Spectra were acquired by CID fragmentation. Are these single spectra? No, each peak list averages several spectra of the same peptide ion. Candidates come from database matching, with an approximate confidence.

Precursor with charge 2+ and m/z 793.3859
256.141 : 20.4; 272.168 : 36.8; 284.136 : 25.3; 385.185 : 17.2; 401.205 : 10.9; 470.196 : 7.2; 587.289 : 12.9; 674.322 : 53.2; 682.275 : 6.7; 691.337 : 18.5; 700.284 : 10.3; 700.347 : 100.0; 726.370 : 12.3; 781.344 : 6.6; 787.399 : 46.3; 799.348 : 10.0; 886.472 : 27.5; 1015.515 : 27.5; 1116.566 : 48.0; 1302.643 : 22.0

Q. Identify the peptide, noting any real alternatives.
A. GEPWTEVLSWEPR (near certain)

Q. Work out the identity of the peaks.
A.
ion	m/z
int(PW-CO)	256.141
y2+	272.168
int(PW)	284.136
int(PWT)	385.185
y3+	401.205
b4+	470.196
y4+	587.289
y5+	674.322
b6-H2O+	682.275
y11-H2O++	691.337
b6+	700.284
y11++	700.347
int(PWTEVL)	726.370
b7-H2O+	781.344
y6+	787.399
b7+	799.348
y7+	886.472
y8+	1015.515
y9+	1116.566
y10+	1302.643

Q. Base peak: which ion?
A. m/z 700.347 = y11++; the last 11 residues (PWTEVLSWEPR), charge 2+.

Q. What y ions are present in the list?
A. y2, y3, y4, y5, y6, y7, y8, y9, y10 and y11.

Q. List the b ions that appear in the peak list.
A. b4, b6 and b7.